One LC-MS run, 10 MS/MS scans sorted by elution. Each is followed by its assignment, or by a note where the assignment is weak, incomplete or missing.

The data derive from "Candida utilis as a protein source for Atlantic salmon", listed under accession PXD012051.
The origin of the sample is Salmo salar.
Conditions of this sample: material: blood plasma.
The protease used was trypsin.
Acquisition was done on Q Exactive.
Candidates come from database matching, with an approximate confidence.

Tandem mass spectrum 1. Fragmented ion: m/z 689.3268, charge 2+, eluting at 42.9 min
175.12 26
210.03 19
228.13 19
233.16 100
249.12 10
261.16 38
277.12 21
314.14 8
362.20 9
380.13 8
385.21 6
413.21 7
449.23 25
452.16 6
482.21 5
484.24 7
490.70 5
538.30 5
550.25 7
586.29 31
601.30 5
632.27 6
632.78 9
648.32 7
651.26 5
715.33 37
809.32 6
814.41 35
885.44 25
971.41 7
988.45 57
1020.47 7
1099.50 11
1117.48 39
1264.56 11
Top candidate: IFECAVEHSAGSK
Conf.: 0.99
Matched intensity: 73% | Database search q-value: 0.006
Peak assignments: 233.16: a2; 988.45: y10; 1117.48: y11; 261.16: b2; 715.33: y7; 814.41: y8; 586.29: y6; 449.23: y5; 885.44: y9; 277.12: FE internal; 1264.56: y12; 249.12: FE-CO internal; 362.20: y4; 632.78: y12^2+; 380.13: FEC internal; 550.25: y11-H2O^2+

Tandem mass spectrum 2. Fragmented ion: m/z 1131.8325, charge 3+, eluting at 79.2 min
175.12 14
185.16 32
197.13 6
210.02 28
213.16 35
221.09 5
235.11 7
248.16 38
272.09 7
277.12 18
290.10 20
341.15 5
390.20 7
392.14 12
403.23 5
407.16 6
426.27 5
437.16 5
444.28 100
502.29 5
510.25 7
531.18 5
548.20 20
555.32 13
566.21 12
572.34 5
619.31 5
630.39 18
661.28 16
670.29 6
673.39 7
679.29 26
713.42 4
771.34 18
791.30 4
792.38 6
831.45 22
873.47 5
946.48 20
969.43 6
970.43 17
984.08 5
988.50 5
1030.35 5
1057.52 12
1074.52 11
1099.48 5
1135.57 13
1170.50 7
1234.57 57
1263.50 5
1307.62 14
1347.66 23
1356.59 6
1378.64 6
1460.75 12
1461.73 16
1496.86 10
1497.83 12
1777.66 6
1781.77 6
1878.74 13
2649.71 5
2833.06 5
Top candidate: LVVNPDQTDEDNDGVGDAC[Carbamidomethyl]AGDFDQDKVIDR with an M+1 precursor
Conf.: 0.85
Matched intensity: 20% | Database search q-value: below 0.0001 | Taxon: Salmo salar
Peak assignments: 213.16: b2; 185.16: a2; 630.39: y5; 175.12: y1; 1307.62: y11; 1135.57: y9; 969.43: y18^2+; 1781.77: y16; 1378.64: y12; 1263.50: y23^2+; 873.47: y7; 988.50: y8; 426.27: b4; 403.23: y3; 502.29: y4

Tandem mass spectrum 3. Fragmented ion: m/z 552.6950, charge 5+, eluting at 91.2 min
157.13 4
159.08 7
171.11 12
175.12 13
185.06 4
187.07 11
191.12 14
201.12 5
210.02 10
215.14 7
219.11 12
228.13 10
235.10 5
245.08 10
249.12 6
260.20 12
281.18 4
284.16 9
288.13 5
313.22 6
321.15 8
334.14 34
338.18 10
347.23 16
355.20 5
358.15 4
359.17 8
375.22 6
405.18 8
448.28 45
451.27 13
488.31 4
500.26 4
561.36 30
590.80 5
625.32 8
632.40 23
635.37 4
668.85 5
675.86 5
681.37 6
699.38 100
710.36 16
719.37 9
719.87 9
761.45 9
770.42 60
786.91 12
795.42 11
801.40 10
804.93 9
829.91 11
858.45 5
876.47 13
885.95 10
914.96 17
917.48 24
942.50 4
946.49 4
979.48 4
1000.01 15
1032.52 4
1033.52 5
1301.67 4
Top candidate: GLGLYGHYVRPHVGTYLDEAITSIK
Conf.: 0.90
Matched intensity: 28% | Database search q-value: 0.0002
Peak assignments: 448.28: y4; 561.36: y5; 632.40: y6; 347.23: y3; 1000.01: b18^2+; 876.47: y8; 260.20: y2; 171.11: b2; 795.42: b15-H2O^2+; 228.13: b3; 885.95: b16^2+; 858.45: y8-H2O; 675.86: b12^2+; 942.50: b17^2+; 358.15: YGH internal; 281.18: y5^2+

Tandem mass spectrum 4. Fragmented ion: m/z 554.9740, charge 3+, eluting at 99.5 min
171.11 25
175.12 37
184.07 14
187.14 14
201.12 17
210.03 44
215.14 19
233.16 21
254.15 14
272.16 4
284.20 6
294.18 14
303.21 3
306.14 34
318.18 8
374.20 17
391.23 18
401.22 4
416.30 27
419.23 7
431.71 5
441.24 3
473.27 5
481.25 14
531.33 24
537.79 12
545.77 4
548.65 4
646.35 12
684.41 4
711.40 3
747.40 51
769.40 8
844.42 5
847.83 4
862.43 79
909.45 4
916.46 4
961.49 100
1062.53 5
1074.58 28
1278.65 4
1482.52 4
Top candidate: GLLTGFIVDTDDLKR
Conf.: 0.99
Matched intensity: 75% | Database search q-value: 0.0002
Peak assignments: 961.49: y8; 862.43: y7; 747.40: y6; 175.12: y1; 306.14: TGF internal; 1074.58: y9; 416.30: y3; 171.11: b2; 531.33: y4; 215.14: LT internal; 374.20: y6^2+; 254.15: LTG-H2O internal; 187.14: LT-CO internal; 481.25: y8^2+; 646.35: y5; 537.79: y9^2+; 318.18: GFI internal; 419.23: LTGF internal; 284.20: b3; 431.71: y7^2+; 844.42: y7-H2O; 684.41: b7-H2O; 272.16: LTG internal; 303.21: y2

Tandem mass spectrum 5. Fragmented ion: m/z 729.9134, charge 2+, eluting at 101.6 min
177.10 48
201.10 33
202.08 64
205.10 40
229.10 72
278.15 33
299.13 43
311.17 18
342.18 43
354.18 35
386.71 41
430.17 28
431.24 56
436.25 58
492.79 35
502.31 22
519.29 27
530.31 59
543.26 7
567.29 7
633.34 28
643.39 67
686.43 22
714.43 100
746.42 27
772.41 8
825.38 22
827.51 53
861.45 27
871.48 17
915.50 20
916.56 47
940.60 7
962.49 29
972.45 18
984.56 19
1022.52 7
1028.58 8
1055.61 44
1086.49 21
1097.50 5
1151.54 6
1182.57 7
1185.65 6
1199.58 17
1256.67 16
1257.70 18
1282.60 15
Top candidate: SNPMLPPHVVLAIA
Conf.: 0.65
Peak assignments: 202.08: b2; 916.56: y9; 299.13: b3; 430.17: b4; 1256.67: b12; 543.26: b5; 1185.65: b11

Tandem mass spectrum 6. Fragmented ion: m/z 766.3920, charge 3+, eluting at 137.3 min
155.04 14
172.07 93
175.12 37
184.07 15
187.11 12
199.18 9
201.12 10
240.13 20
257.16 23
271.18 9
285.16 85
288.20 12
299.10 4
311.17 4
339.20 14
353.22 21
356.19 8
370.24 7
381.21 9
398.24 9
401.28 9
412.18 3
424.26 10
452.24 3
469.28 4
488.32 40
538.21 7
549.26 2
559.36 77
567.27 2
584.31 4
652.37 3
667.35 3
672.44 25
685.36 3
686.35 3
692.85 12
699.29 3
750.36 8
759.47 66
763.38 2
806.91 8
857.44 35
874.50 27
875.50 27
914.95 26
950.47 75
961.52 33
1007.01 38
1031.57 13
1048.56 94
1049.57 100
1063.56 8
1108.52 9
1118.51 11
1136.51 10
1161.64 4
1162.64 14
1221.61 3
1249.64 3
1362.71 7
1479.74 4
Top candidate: GNLLADTIDNSISSDSLASLIR + a sodium ion in place of a proton (+21.982 Da) (site open)
Conf.: 0.90
Taxon: Salmo salar
Peak assignments: 1049.57: y10 M+1; 1048.56: y10; 172.07: b2; 285.16: b3; 559.36: y5; 950.47: y18^2+; 759.47: y7; 488.32: y4; 1007.01: y19^2+; 175.12: y1; 857.44: y16^2+; 961.52: y9; 875.50: y8 M+1; 874.50: y8; 914.95: y17^2+; 672.44: y6; 257.16: a3; 155.04: b2-NH3; 288.20: y2; 1118.51: b11-H2O; 201.12: SI internal; 1136.51: b11; 1108.52: a11; 381.21: b4-NH3; 398.24: b4; 401.28: y3; 271.18: y2-NH3; 1063.56: y20^2+; 750.36: y14^2+; 806.91: y15^2+; 370.24: a4; 584.31: b6; 469.28: b5; 1161.64: y11; 667.35: b7-H2O; 685.36: b7; 567.27: b6-NH3

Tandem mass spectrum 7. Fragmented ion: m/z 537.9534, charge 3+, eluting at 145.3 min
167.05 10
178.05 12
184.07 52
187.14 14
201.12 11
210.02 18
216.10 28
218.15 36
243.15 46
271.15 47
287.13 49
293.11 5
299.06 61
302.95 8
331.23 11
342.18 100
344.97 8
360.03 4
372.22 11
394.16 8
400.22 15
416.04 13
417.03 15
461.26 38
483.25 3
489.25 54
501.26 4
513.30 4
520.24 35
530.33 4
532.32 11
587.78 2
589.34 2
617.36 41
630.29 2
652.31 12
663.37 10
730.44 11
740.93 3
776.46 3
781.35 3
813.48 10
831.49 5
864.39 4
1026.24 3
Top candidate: [Delta:H(2)C(2)]-LMAFYETISQAIKA
Conf.: 0.90
Matched intensity: 64% | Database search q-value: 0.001 | Taxon: Salmo salar
Peak assignments: 342.18: b3; 489.25: b4; 287.13: SQA internal; 271.15: b2; 243.15: a2; 617.36: y6; 461.26: a4; 218.15: y2; 216.10: SQ internal; 400.22: ISQA internal; 652.31: b5; 201.12: y2-NH3; 331.23: y3; 730.44: y7; 813.48: y8-H2O; 394.16: YET internal; 293.11: YE internal; 831.49: y8; 513.30: y5-NH3; 530.33: y5; 864.39: b7-H2O; 781.35: b6

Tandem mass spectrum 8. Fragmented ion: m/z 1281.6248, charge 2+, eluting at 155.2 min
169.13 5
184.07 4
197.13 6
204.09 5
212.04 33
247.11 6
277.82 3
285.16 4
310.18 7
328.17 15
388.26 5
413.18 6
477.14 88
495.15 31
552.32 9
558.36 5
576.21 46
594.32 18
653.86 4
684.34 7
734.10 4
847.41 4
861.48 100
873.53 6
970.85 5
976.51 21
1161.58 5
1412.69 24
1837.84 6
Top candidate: C[Carbamidomethyl]SYTVIGNSLDNFIDPGIGNIYK with an M+2 precursor
Conf.: 0.55
Peak assignments: 861.48: y8; 976.51: y9; 594.32: y5; 552.32: PGIGNI internal; 310.18: y2; 285.16: IGN internal

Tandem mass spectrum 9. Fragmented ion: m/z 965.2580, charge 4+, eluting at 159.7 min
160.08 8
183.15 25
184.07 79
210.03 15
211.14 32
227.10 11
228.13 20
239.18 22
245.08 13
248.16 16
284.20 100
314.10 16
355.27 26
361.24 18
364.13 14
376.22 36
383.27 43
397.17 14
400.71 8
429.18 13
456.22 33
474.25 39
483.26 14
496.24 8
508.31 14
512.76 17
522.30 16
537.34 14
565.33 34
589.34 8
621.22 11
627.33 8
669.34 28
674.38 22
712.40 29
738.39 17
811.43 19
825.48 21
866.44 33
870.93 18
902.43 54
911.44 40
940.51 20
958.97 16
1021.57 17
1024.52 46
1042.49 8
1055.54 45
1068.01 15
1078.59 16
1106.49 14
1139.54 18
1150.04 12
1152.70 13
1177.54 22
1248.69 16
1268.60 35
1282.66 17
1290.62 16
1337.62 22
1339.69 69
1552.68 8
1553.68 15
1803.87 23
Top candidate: LAVVPEMAPLVQVLVYSMLPSETVIAHSM[Oxidation]NFPTEK with an M+1 precursor
Conf.: 0.85
Matched intensity: 32% | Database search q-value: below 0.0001 | Taxon: Salmo salar
Peak assignments: 284.20: b3; 902.43: y16^2+; 383.27: b4; 474.25: y4; 376.22: LVY internal; 355.27: a4; 1803.87: y16; 1177.54: y10; 811.43: b8; 1021.57: b10; 958.97: y17^2+; 1248.69: b12; 1290.62: y11; 1068.01: y19^2+; 537.34: PLVQV internal; 1106.49: y9; 429.18: PEMA internal; 627.33: PSETVI internal

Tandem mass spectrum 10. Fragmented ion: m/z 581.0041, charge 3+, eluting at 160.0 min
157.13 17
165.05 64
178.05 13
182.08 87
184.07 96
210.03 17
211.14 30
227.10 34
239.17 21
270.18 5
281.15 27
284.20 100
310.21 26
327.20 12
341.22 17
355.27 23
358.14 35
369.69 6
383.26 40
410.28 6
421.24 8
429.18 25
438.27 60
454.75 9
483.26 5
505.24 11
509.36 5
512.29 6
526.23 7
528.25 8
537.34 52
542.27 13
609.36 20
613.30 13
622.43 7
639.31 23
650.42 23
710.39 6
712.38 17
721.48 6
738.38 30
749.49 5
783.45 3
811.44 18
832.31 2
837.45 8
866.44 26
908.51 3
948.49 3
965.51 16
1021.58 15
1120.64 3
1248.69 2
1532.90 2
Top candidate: LAVVPEMAPLVQVLVY
Conf.: 0.99
Matched intensity: 56% | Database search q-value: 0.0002
Peak assignments: 284.20: b3; 182.08: y1; 438.27: PLVQ internal; 537.34: PLVQV internal; 383.26: b4; 358.14: PEM internal; 281.15: y2; 310.21: PLV internal; 429.18: PEMA internal; 355.27: a4; 639.31: PEMAPL internal; 650.42: PLVQVL internal; 609.36: b6; 811.44: b8; 157.13: a2; 341.22: LVQ internal; 1021.58: b10; 327.20: VQV internal; 526.23: PEMAP internal; 270.18: AVV internal; 1120.64: b11; 783.45: a8